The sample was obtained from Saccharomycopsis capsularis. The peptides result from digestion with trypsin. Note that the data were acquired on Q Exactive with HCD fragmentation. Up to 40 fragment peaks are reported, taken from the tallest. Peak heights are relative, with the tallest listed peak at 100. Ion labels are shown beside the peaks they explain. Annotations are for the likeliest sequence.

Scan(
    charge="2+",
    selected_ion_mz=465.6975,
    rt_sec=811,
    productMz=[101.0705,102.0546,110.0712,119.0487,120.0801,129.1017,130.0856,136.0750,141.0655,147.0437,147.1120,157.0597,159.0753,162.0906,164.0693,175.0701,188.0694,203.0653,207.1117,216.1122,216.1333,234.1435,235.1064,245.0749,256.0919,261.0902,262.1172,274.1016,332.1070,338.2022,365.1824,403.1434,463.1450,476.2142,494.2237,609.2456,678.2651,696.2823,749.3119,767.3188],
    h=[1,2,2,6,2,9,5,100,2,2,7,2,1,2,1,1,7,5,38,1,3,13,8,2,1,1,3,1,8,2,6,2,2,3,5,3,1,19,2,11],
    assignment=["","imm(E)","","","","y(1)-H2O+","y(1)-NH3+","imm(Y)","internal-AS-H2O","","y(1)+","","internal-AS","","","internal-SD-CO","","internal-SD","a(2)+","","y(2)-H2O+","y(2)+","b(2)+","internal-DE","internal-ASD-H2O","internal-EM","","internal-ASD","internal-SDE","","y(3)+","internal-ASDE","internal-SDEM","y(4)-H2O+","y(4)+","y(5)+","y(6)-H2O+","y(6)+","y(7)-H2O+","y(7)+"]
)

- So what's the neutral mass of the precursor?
  Take the m/z, subtract 1.00728, multiply what remains by 2, and you get 929.380 Da.

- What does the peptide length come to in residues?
  Peptide length = 8 residues.

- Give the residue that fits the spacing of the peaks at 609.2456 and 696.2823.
  A difference of 87.0367 is observed; it matches serine (S), residue mass 87.0320.

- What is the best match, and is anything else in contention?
  1. YASDEMSK (99%)